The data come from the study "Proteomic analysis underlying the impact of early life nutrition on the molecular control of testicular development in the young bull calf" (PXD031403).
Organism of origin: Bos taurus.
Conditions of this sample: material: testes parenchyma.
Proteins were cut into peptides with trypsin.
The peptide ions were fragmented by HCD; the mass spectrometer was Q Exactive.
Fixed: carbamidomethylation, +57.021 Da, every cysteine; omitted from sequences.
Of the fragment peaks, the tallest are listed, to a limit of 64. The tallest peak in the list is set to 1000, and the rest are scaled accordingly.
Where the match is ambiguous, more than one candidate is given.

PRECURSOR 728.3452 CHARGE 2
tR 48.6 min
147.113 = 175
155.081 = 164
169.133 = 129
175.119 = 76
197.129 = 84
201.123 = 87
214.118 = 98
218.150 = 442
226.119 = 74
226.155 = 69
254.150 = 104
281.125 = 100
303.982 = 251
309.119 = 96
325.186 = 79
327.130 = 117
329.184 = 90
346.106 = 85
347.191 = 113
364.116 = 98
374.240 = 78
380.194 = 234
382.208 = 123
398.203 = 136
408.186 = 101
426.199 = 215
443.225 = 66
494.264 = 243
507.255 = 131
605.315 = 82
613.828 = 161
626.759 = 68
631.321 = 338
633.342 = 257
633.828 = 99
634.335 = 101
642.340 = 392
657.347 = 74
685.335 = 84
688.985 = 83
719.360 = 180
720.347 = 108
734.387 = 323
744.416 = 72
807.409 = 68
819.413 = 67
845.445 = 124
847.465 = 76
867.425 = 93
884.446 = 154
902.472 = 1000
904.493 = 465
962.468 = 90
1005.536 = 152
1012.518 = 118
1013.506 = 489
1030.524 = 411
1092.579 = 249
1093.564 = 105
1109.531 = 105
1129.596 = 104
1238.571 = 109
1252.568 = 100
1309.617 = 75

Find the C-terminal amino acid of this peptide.
K = lysine.

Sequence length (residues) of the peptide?
Residues: 15.

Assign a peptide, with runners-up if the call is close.
DTM(ox)STGLTGAMGVAK - 99%

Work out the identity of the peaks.
147.11	y1
201.12	y2-NH3
218.15	y2
329.18	int. GLTG
346.11	b3-H2O
364.12	b3
374.24	y4
494.26	y11-H2O++
633.34	y7
734.39	y8
847.47	y9
904.49	y10
1005.54	y11
1092.58	y12

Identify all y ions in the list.
y1, y2, y4, y7, y8, y9, y10, y11 and y12.

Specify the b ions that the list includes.
b3.

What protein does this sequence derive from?
Perilipin-4 (PLIN4, A0A3Q1LS93), residues 467 to 481.